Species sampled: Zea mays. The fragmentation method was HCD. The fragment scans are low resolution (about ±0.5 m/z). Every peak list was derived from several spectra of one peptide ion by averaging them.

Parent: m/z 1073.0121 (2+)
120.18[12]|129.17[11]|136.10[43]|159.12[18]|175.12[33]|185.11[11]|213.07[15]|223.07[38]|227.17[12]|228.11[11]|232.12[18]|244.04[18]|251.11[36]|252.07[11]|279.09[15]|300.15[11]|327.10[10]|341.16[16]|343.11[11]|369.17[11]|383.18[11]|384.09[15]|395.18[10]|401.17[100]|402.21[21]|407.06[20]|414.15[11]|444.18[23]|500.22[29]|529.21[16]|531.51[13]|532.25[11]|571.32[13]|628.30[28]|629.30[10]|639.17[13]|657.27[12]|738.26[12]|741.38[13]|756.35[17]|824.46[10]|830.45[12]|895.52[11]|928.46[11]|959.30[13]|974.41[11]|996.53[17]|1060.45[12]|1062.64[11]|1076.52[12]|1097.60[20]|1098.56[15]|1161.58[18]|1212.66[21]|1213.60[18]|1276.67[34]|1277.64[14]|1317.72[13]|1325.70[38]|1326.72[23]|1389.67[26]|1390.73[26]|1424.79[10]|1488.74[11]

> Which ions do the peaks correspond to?
175.12 y1 +R, 401.17 y3 +PE, 500.22 y4 +V, 571.32 y5 +A, 628.30 y6 +G, 741.38 y7 +L, 1060.45 y10 +TAM[Oxidation], 1161.58 y11 +T, 1276.67 y12 +D, 1389.67 y13 +L, 1488.74 y14 +V, 251.11 b2 +SY, 414.15 b3 +Y, 529.21 b4 +D, 657.27 b5 +Q, 756.35 b6 +V, 383.18 y3-H2O, 639.17 b5-H2O, 738.26 b6-H2O, 223.07 a2, 136.10 imm(Y), 402.21 y3 isotope, 629.30 y6 isotope, 1277.64 y12 isotope, 1390.73 y13 isotope

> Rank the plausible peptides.
SYYDQVLDTTAM[Oxidation]LGAVPER - very strong, 99%

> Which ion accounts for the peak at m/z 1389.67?
m/z 1389.67 is due to y13, that is, the last 13 residues (LDTTAMLGAVPER), charge 1+.

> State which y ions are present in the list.
y1, y3, y4, y5, y6, y7, y10, y11, y12, y13 and y14.

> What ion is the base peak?
The m/z 401.17 peak is y3, meaning the last 3 residues (PER), charge 1+.

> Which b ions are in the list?
b2, b3, b4, b5 and b6.